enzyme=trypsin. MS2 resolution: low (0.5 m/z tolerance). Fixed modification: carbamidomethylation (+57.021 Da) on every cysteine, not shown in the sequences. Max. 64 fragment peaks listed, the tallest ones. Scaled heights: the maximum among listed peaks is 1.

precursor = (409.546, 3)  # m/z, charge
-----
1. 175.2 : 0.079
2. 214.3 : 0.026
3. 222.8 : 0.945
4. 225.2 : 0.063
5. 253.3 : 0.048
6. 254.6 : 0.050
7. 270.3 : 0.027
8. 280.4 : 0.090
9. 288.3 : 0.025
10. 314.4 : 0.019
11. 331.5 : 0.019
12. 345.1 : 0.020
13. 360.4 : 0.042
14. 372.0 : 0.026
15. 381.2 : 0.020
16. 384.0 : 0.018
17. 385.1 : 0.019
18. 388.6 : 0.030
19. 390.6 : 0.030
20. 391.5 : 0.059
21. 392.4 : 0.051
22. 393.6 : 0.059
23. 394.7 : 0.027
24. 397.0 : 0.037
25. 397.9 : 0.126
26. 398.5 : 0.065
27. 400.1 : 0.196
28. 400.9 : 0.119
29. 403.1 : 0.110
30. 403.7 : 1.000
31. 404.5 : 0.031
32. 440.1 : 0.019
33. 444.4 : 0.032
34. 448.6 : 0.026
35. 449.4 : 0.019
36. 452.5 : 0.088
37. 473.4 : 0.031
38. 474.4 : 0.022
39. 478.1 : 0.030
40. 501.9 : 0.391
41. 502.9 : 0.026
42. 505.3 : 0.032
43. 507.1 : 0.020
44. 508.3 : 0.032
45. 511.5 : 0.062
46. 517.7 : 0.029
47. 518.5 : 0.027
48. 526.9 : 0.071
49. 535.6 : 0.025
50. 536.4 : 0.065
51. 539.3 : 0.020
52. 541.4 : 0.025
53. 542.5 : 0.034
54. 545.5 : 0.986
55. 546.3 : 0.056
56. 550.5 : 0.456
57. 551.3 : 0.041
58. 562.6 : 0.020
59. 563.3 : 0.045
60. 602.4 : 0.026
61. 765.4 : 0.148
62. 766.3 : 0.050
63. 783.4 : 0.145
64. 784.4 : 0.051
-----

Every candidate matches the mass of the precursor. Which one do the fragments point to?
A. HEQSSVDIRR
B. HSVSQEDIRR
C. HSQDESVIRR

B
b and y ions matched in the spectrum: 11 for A, 16 for B and 11 for C.

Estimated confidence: 0.99
Fragment matches: 403.7: parent-H2O+++, 545.5: y9++, 222.8: y3++, 501.9: y8++, 400.1: y6-H2O++, 765.4: b7-H2O+, 783.4: b7+, 280.4: y4++, 452.5: y7++, 175.2: y1+, 225.2: b2+, 784.4: b7+ isotope, 766.3: b7-H2O+ isotope, 444.4: y3+, 541.4: y4-H2O+, 539.3: b5+